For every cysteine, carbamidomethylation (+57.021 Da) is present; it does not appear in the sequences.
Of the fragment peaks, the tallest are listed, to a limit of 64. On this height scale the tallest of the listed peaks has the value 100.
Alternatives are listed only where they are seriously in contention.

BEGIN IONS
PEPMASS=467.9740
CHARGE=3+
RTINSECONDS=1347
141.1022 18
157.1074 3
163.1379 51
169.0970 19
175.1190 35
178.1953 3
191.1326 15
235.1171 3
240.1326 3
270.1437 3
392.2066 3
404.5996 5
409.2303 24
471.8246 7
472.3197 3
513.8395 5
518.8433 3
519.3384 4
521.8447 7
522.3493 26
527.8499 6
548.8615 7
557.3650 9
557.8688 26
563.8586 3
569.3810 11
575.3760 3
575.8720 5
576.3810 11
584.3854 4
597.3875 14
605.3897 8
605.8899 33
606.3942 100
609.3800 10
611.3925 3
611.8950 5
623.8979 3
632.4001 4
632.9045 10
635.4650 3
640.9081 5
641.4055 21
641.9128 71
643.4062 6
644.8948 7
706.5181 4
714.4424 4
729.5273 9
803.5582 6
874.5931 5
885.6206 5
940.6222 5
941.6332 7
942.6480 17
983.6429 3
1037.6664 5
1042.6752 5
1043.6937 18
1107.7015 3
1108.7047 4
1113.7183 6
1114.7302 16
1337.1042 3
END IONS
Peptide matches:
1. [+32.0564]-SAPATGGVK[+32.0564]K[+32.0564]PHR | 90%
Modifications: a deuterated dimethyl label on the N-terminus, a deuterated dimethyl label on K9 and a deuterated dimethyl label on K10
Calculated mass: 1400.9005 Da
Matched intensity: 75%
Measured neutral mass: 1400.900 Da
Order not fixed by the main ion series: G7-V8, P11-H12
Annotation: 606.3942 y11 2+, 641.9128 y12 2+, 163.1379 a2, 175.1190 y1, 605.8899 b12-NH3 2+, 557.8688 y10 2+, 522.3493 y9 2+, 409.2303 y3, 169.0970 AP internal, 141.1022 AP-CO internal, 1043.6937 y9, 942.6480 y8, 1114.7302 y10, 191.1326 b2, 597.3875 y11-H2O 2+, 569.3810 y4, 632.9045 y12-H2O 2+, 729.5273 y5, 605.3897 b12-H2O 2+, 471.8246 y8 2+, 548.8615 y10-H2O 2+, 885.6206 y7, 404.5996 y11 3+, 513.8395 y9-NH3 2+, 240.1326 APA internal, 392.2066 y3-NH3, 235.1171 PH internal, 157.1074 y1-H2O, 270.1437 PAT internal

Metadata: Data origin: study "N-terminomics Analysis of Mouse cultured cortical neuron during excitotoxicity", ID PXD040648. Species of origin: Mus musculus. Sample conditions: strain: C57BL/6; material: primary cortical neurons (embryonic, 7 days in vitro); medium: neurobasal medium with B27; extract: N-terminal peptide enrichment (TAILS); fraction: fraction 2. Enzyme used for proteolysis: trypsin. Setup: LTQ Orbitrap, HCD.